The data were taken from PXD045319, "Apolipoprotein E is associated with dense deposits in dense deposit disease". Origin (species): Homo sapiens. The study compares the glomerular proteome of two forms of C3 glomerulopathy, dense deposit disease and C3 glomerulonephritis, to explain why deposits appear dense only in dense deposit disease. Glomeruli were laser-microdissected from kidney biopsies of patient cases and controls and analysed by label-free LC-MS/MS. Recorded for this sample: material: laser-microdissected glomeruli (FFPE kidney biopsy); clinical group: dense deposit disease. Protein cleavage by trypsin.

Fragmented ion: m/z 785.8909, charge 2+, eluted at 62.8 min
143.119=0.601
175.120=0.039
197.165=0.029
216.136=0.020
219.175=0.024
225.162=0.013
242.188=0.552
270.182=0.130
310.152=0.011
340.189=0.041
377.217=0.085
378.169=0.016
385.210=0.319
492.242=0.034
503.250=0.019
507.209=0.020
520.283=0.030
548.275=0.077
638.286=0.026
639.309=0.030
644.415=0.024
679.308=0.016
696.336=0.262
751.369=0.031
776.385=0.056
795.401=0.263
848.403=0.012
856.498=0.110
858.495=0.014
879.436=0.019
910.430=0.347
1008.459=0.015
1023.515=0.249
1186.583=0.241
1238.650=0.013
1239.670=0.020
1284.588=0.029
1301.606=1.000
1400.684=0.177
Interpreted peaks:
- y1 +R, 175.120
- y3 +TT, 377.217
- y4 +D, 492.242
- y5 +F, 639.309
- y6 +G, 696.336
- y7 +V, 795.401
- y8 +D, 910.430
- y9 +L, 1023.515
- y10 +Y, 1186.583
- y11 +D, 1301.606
- y12 +V, 1400.684
- b2 +[+57.0215]-LV, 270.182
- b3 +D, 385.210
- b4 +Y, 548.275
- b6 +LD, 776.385
- y6-NH3, 679.308
- y9-H2O++, 503.250
- y11-NH3, 1284.588
- a1, 143.119
- a2, 242.188
- internal VDY, 378.169
- internal DYLD, 507.209
What it could be:
#1 [+57.0215]-LVDYLDVGFDTTR (moderate)